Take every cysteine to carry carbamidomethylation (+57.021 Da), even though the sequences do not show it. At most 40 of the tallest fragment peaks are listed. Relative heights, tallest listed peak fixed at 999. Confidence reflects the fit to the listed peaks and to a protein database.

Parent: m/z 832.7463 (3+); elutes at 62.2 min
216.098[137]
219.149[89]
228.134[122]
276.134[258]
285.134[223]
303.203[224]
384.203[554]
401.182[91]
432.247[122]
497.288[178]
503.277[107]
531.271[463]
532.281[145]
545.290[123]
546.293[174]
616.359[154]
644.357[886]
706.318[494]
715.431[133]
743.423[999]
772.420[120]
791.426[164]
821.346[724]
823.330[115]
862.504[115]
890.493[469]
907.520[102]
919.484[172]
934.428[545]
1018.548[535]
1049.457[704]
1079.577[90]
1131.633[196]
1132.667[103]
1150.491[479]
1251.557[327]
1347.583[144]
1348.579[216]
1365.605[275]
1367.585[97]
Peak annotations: y3 = 303.203; y4 = 432.247; y5 = 546.293; y6 = 706.318; y7 = 821.346; y8 = 934.428; y9 = 1049.457; y11 = 1251.557; y12 = 1365.605; b3 = 384.203; b4 = 531.271; b5 = 644.357; b6 = 743.423; b7 = 890.493; b8 = 1018.548; b9 = 1131.633; y12-18 = 1347.583; y12-17 = 1348.579; a2 = 219.149; a4 = 503.277; a5 = 616.359; a6 = 715.431; int NT = 216.098; int LN = 228.134; int FQ = 276.134; int FH = 285.134; int HFLV = 497.288; int FHFL = 545.290
Proposed peptide: VFHFLVFQLNTTDLDCNEGVK [high]
Modifications: only the fixed ones; Formula: C113H170N28O34S; Share of listed intensity explained: 84%; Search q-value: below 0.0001; From protein: Large ribosomal subunit protein mL37 (MRPL37, Q9BZE1); Residues: 351-371; Measured neutral mass: 2495.217 Da; Residues whose order the peaks leave open: V1-H3, G19-K21

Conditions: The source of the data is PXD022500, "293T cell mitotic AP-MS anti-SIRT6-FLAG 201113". Sample: Homo sapiens. The sample: strain: HEK293T; material: cells; treatment: paclitaxel (mitotic arrest); time: mitosis; medium: DMEM with 10% fetal bovine serum; extract: anti-FLAG immunoprecipitation, in-gel digest. Enzyme: trypsin. For these measurements the instrument was Q Exactive HF and fragmentation was done by HCD.